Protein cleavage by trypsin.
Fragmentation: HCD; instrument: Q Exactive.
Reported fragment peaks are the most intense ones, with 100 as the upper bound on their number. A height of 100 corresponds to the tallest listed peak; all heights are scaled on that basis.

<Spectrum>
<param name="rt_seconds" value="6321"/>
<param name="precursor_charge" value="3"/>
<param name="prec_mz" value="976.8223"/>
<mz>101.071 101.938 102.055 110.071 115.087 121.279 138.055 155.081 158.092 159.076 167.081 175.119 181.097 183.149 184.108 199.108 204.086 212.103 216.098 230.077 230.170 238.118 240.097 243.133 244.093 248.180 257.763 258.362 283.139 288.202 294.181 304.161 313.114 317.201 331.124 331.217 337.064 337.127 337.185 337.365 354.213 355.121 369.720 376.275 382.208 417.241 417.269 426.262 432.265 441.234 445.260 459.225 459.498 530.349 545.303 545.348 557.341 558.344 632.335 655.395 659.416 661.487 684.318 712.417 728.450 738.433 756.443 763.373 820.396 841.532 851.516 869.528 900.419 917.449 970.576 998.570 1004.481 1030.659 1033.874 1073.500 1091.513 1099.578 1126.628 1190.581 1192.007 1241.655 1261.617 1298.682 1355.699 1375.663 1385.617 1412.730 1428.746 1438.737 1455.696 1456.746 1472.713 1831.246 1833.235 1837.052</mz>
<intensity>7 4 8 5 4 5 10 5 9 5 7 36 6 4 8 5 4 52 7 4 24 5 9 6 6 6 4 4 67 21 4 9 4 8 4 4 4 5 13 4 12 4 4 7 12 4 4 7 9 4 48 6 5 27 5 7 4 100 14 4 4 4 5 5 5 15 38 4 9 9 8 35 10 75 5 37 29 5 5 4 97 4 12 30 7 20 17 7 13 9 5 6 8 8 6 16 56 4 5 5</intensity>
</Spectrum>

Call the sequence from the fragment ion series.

With m/z 976.8223 and charge 3+, the precursor has a neutral mass of 2927.445 Da.

y series, reading in from the C-terminus, initial value water plus a proton (19.018):
y1 175.119: +156.101 = R
y2 288.202: +113.083 = L/I
y3 417.241: +129.039 = E
y4 545.303: +128.062 = Q
y5 632.335: +87.032 = S
y6 763.373: +131.038 = M
y7 820.396: +57.023 = G
y8 917.449: +97.053 = P
y9 1004.481: +87.032 = S
y10 1091.513: +87.032 = S
y11 1190.581: +99.068 = V
y12 1261.617: +71.036 = A
y13 1375.663: +114.046 = N
y14 1472.713: +97.050 = P
What is left from the last y ion to MH+: 1455.74 = an unread stretch

b series, N-terminal end first, starting from the mass of a proton (1.007):
b1 317.201: +316.194 = S with the terminal +229.16
b2 445.260: +128.059 = Q
b3 558.344: +113.084 = L/I
b4 655.395: +97.051 = P
b5 756.443: +101.048 = T
b6 869.528: +113.085 = L/I
b7 998.570: +129.042 = E
b8 1126.628: +128.058 = Q
b9 1241.655: +115.027 = D
b10 1298.682: +57.027 = G
b11 1355.699: +57.017 = G
b12 1456.746: +101.047 = T

The peptide that matches is (+229.16)-SQLPTLEQDGGTPNAVSSPGMSQELR, with a calculated mass of 2927.450 Da. Telling L from I takes more than these masses.

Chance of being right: 0.99
Assignments: Q immonium (101.071) | E immonium (102.055) | internal-PG (155.081) | y1-17 (158.092) | internal-GT (159.076) | y1 (175.119) | internal-PT-18 (181.097) | internal-PN-28 (184.108) | internal-PT (199.108) | internal-PN (212.103) | internal-SQ (216.098) | internal-DGG (230.077) | tag ion (230.170) | internal-LE (243.133) | internal-QD (244.093) | internal-PNA (283.139) | y2 (288.202) | b1 (317.201) | internal-DGGT (331.124) | internal-PNAV (382.208) | y3 (417.241) | a2 (417.269) | internal-PTLE (441.234) | b2 (445.260) | y8^2 (459.225) | a3 (530.349) | y4 (545.303) | b3 (558.344) | y5 (632.335) | b4 (655.395) | internal-PTLEQD (684.318) | a5 (728.450) | b5-18 (738.433) | b5 (756.443) | y6 (763.373) | y7 (820.396) | a6 (841.532) | b6-18 (851.516) | b6 (869.528) | y8-17 (900.419) | y8 (917.449) | a7 (970.576) | b7 (998.570) | y9 (1004.481) | y10-18 (1073.500) | y10 (1091.513) | b8 (1126.628) | y11 (1190.581) | b9 (1241.655) | y12 (1261.617) | b10 (1298.682) | b11 (1355.699) | y13 (1375.663) | a12 (1428.746) | b12-18 (1438.737) | y14-17 (1455.696) | b12 (1456.746) | y14 (1472.713)